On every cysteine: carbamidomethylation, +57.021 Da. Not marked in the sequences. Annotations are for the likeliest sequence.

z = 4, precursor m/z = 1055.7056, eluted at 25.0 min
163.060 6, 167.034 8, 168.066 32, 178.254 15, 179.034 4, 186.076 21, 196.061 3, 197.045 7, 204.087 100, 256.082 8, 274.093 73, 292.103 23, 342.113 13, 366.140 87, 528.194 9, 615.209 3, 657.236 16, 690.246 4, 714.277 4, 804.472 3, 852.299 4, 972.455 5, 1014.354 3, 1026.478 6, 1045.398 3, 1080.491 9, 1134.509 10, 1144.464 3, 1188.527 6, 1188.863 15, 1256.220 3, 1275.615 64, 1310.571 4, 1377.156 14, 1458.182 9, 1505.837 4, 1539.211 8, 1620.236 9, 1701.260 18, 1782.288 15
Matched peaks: 342.113 -> y2 +CY, 615.209 -> y5 +DGT, 714.277 -> y6 +V, 1045.398 -> y9 +MAE, 1144.464 -> y10 +V, 804.472 -> b8, 168.066 -> HexNAc-2H2O oxonium, 186.076 -> HexNAc-H2O oxonium, 204.087 -> HexNAc oxonium, 274.093 -> NeuAc-H2O oxonium, 292.103 -> NeuAc oxonium, 366.140 -> HexHexNAc oxonium, 528.194 -> Hex2HexNAc oxonium, 657.236 -> HexHexNAcNeuAc oxonium, 972.455 -> Y3^3+, 1026.478 -> Y4^3+, 1080.491 -> Y5^3+, 1275.615 -> Y1^2+, 1377.156 -> Y2^2+, 1458.182 -> Y3^2+, 1539.211 -> Y4^2+, 1620.236 -> Y5^2+
Interpretation: LAGKPTHVN(HexNAc3Hex6NeuAc1)VSVVMAEVDGTCY
Conf.: 90%
Modified residues: an N-glycan of composition HexNAc3Hex6NeuAc1 on N9 | Formula: C172H279N31O86S2 | Mass error: +1.9 ppm | Protein: Isoform 1 of Immunoglobulin heavy constant alpha 1 (IGHA1, P01876-1) | Observed mass: 4218.793 Da | Order not fixed by the main ion series: L1-V8, N9-V12, M14-E16, D18-T20, C21-Y22

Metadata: Sample: Homo sapiens. enzyme=trypsin. Spectra from Orbitrap Fusion Lumos, fragmentation method HCD.